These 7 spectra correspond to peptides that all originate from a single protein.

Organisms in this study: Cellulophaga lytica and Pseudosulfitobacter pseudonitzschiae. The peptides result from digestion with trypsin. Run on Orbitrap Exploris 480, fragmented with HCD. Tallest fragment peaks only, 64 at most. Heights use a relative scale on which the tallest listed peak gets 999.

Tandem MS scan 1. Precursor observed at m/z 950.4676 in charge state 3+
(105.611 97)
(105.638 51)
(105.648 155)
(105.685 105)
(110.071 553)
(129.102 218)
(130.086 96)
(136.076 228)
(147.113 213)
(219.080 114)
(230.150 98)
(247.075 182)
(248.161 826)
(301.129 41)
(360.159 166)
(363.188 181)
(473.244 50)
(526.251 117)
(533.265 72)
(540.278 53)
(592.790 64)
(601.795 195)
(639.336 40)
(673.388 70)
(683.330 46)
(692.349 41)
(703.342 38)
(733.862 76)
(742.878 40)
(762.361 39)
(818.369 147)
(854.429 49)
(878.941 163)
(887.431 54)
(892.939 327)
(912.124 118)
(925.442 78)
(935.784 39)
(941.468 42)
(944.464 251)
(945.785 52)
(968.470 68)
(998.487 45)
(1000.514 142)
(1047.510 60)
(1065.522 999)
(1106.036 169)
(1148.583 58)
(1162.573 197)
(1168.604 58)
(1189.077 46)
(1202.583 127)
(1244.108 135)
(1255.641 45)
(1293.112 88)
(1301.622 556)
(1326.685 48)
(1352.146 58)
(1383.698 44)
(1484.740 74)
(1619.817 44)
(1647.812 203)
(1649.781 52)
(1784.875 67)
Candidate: DMLLEERLPASAGTYHPNTNLYDTK
ID confidence: very strong
Fragment ions:
- y1, 147.113
- y2, 248.161
- y3, 363.188
- y4, 526.251
- y5, 639.336
- y7, 854.429
- y8, 968.470
- y9, 1065.522
- y9++, 533.265
- y10, 1202.583
- y10++, 601.795
- y11++, 683.330
- y13++, 762.361
- y17++, 925.442
- y21++, 1189.077
- y24+++, 912.124
- b2, 247.075
- b3, 360.159
- b4, 473.244
- b7, 887.431
- b8, 1000.514
- b10, 1168.604
- b11, 1255.641
- b12, 1326.685
- b13, 1383.698
- b13++, 692.349
- b14, 1484.740
- b14++, 742.878
- b15, 1647.812
- b16, 1784.875
- b16++, 892.939
- b17++, 941.468
- b18++, 998.487
- b20++, 1106.036
- b21++, 1162.573
- b22++, 1244.108
- b23++, 1301.622
- b24++, 1352.146
- y1-H2O, 129.102
- y1-NH3, 130.086
- y2-H2O, 230.150
- y9-H2O, 1047.510
- y10-H2O++, 592.790
- b9-H2O++, 540.278
- b23-NH3++, 1293.112
- a2, 219.080
- a15, 1619.817
- precursor-H2O+++, 944.464
- int YH, 301.129
- int PNTNLY, 703.342
- imm. H, 110.071
- imm. Y, 136.076

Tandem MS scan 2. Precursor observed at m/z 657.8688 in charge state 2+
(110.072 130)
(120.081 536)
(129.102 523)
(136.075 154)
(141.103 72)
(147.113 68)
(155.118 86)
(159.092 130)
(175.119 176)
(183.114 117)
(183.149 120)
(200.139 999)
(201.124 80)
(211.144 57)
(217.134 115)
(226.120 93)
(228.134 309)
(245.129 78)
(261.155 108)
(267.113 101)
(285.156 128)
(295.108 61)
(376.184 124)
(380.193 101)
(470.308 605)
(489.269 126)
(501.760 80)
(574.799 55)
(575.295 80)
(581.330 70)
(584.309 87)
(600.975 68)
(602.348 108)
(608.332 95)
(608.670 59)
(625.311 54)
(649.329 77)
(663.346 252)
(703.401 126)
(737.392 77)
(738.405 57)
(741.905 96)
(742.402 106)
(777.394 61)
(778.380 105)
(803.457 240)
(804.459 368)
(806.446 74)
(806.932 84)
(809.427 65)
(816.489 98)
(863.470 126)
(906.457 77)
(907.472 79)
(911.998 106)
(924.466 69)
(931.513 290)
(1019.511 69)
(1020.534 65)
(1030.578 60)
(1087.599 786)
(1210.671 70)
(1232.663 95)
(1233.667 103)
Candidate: NIGVDLTLLDNK
ID confidence: very strong
Fragment ions:
- y1, 147.113
- y2, 261.155
- y3, 376.184
- y4, 489.269
- y5, 602.348
- y6, 703.401
- y7, 816.489
- y8, 931.513
- y9, 1030.578
- y10, 1087.599
- b2, 228.134
- b3, 285.156
- y1-H2O, 129.102
- b8-NH3, 809.427
- a2, 200.139

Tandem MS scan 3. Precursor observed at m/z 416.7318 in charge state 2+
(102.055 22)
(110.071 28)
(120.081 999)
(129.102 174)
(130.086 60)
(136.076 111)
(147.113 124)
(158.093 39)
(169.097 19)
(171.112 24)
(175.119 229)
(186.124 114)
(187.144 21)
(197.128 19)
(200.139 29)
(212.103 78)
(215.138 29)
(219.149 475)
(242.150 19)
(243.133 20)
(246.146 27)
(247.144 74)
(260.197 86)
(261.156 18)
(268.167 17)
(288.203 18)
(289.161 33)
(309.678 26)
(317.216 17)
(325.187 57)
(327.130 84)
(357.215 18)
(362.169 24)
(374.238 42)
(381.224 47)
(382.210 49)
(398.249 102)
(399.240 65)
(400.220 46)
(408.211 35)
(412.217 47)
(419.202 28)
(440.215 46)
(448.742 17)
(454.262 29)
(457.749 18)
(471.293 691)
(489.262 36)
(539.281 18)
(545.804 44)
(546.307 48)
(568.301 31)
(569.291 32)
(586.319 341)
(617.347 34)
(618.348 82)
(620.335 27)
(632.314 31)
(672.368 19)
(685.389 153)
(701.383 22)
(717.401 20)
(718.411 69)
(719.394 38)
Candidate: FVDPNIK
ID confidence: very strong
Fragment ions:
- y1, 147.113
- y2, 260.197
- y3, 374.238
- y4, 471.293
- y5, 586.319
- y6, 685.389
- b2, 247.144
- b3, 362.169
- y1-H2O, 129.102
- y1-NH3, 130.086
- y3-NH3, 357.215
- y4-NH3, 454.262
- y5-NH3, 569.291
- a2, 219.149
- int PN, 212.103
- int PNI, 325.187
- int DPN, 327.130
- int DPNI, 440.215
- imm. F, 120.081

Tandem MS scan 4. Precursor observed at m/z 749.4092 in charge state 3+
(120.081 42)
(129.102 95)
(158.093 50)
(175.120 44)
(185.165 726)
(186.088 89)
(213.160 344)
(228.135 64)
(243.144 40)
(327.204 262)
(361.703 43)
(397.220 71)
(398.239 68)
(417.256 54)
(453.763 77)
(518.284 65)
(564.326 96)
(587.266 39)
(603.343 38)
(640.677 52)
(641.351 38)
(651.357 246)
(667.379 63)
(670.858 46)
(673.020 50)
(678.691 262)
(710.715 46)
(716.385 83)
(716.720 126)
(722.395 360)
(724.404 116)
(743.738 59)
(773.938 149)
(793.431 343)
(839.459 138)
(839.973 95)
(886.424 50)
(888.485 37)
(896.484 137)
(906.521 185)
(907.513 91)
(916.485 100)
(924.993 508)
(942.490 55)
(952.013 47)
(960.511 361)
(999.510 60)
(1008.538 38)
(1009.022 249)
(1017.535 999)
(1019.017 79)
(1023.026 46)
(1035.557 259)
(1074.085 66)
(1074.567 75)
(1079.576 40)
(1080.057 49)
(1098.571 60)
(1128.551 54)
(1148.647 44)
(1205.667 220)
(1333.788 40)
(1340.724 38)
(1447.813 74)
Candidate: VINAGNMVNKGIELAASFKNR
ID confidence: very strong
Fragment ions:
- y1, 175.120
- y3, 417.256
- y4, 564.326
- y5, 651.357
- y6, 722.395
- y6++, 361.703
- y7, 793.431
- y7++, 397.220
- y8, 906.521
- y8++, 453.763
- y9, 1035.557
- y9++, 518.284
- y10, 1148.647
- y11, 1205.667
- y11++, 603.343
- y12++, 667.379
- y13, 1447.813
- y13++, 724.404
- y14++, 773.938
- y15++, 839.459
- y16++, 896.484
- y17++, 924.993
- y18++, 960.511
- y18+++, 640.677
- y19++, 1017.535
- y19+++, 678.691
- y20++, 1074.085
- y20+++, 716.385
- b2, 213.160
- b3, 327.204
- b4, 398.239
- b11, 1098.571
- b13++, 670.858
- y1-NH3, 158.093
- y17-NH3++, 916.485
- y18-NH3++, 952.013
- y19-H2O++, 1008.538
- y19-NH3++, 1009.022
- a2, 185.165
- precursor-NH3+++, 743.738
- int NA, 186.088
- int IN, 228.135
- int NK, 243.144
- imm. F, 120.081
- y20+++ isotope, 716.720

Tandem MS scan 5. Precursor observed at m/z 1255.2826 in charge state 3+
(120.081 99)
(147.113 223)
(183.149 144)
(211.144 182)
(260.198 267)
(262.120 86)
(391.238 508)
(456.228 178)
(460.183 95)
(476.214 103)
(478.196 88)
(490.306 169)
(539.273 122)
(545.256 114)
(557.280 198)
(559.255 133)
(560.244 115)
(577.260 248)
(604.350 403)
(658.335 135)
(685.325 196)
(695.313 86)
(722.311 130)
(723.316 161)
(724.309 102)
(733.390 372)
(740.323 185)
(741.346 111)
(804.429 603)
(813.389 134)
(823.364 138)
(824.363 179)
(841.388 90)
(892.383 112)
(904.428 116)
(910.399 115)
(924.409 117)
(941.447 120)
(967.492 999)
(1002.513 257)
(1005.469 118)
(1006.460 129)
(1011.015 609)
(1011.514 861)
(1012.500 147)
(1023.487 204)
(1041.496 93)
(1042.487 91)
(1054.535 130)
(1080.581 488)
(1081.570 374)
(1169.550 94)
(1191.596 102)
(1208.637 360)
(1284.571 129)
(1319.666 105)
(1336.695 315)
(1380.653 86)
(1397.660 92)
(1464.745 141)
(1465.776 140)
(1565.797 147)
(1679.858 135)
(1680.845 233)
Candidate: VDFNTYTSIQDITSGTPLMNTQQQIYAENVMLK
ID confidence: very strong
Fragment ions:
- y1, 147.113
- y2, 260.198
- y3, 391.238
- y4, 490.306
- y5, 604.350
- y6, 733.390
- y7, 804.429
- y8, 967.492
- y9, 1080.581
- y10, 1208.637
- y11, 1336.695
- y12, 1464.745
- y13, 1565.797
- y14, 1679.858
- y17++, 1011.015
- b4, 476.214
- b5, 577.260
- b6, 740.323
- b9, 1041.496
- b10, 1169.550
- b11, 1284.571
- b12, 1397.660
- y11-NH3, 1319.666
- b5-H2O, 559.255
- b6-H2O, 722.311
- b7-H2O, 823.364
- b8-H2O, 910.399
- b9-H2O, 1023.487
- int PL-CO, 183.149
- int PL, 211.144
- int FN, 262.120
- int PLMN, 456.228
- int DFNT, 478.196
- imm. F, 120.081
- y17++ isotope, 1011.514

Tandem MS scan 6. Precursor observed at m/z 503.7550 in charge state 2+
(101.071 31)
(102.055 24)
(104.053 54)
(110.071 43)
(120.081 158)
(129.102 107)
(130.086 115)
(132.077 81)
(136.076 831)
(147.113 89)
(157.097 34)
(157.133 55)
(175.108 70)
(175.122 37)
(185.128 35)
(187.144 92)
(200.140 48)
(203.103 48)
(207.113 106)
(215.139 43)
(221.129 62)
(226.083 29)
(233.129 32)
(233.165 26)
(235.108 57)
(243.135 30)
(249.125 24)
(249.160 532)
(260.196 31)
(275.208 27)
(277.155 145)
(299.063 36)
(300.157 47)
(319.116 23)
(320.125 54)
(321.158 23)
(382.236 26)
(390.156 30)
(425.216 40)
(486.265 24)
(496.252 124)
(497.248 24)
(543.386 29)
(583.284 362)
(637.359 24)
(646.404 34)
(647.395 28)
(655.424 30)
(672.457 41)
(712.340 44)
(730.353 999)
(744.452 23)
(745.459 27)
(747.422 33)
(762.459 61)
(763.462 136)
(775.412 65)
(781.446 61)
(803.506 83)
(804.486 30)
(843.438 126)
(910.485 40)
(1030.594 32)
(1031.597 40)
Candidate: YLFSASYR
ID confidence: very strong
Fragment ions:
- y1, 175.122
- y3, 425.216
- y4, 496.252
- y5, 583.284
- y6, 730.353
- y7, 843.438
- b2, 277.155
- y2-NH3, 321.158
- y6-H2O, 712.340
- a2, 249.160
- int FS-CO, 207.113
- int FS, 235.108
- imm. F, 120.081
- imm. Y, 136.076

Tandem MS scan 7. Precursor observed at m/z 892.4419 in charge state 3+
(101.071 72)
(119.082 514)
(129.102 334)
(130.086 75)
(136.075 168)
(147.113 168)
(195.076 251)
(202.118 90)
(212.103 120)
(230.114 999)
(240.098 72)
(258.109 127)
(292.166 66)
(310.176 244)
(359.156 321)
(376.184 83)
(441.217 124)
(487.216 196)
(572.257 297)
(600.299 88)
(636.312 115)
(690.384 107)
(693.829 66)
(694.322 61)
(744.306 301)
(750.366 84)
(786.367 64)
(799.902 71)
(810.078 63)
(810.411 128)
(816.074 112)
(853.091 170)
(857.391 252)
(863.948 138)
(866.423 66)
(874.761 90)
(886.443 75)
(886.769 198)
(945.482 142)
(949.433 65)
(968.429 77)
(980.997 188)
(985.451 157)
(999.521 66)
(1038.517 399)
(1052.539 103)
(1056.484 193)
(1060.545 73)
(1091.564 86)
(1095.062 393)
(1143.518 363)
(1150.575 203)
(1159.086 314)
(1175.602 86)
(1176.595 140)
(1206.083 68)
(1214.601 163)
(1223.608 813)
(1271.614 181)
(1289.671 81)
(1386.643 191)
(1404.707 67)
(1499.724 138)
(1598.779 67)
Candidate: TQEQLDAYKVIDKSAQLGDMMYK
ID confidence: very strong
Fragment ions:
- y1, 147.113
- y2, 310.176
- y3, 441.217
- y4, 572.257
- y6, 744.306
- y7, 857.391
- y8, 985.451
- y9, 1056.484
- y10, 1143.518
- y11, 1271.614
- y11++, 636.312
- y12, 1386.643
- y12++, 693.829
- y13, 1499.724
- y13++, 750.366
- y14, 1598.779
- y14++, 799.902
- y15++, 863.948
- y16++, 945.482
- y17++, 980.997
- y18++, 1038.517
- y19++, 1095.062
- y20++, 1159.086
- y21++, 1223.608
- y21+++, 816.074
- b2, 230.114
- b3, 359.156
- b4, 487.216
- b5, 600.299
- b7, 786.367
- b8, 949.433
- b10, 1176.595
- b11, 1289.671
- b12, 1404.707
- b14++, 810.411
- b19++, 1052.539
- y1-H2O, 129.102
- y1-NH3, 130.086
- y2-H2O, 292.166
- y8-NH3, 968.429
- y20-NH3++, 1150.575
- y21-H2O++, 1214.601
- b2-H2O, 212.103
- a2, 202.118
- precursor-H2O+++, 886.443
- precursor-NH3+++, 886.769
- int QE-H2O, 240.098
- int QE, 258.109
- imm. Q, 101.071
- imm. Y, 136.075

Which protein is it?
TonB-dependent receptor plug (Celly_2491, F0RI27, Cellulophaga lytica).

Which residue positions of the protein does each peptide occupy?
VDFNTYTSIQDITSGTPLMNTQQQIYAENVMLK (243-275), YLFSASYR (579-586), FVDPNIK (672-678), NIGVDLTLLDNK (686-697), DMLLEERLPASAGTYHPNTNLYDTK (711-735), VINAGNMVNKGIELAASFKNR (736-756), TQEQLDAYKVIDKSAQLGDMMYK (826-848).

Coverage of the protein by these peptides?
They cover 13% of the protein, 129 of its 1027 residues.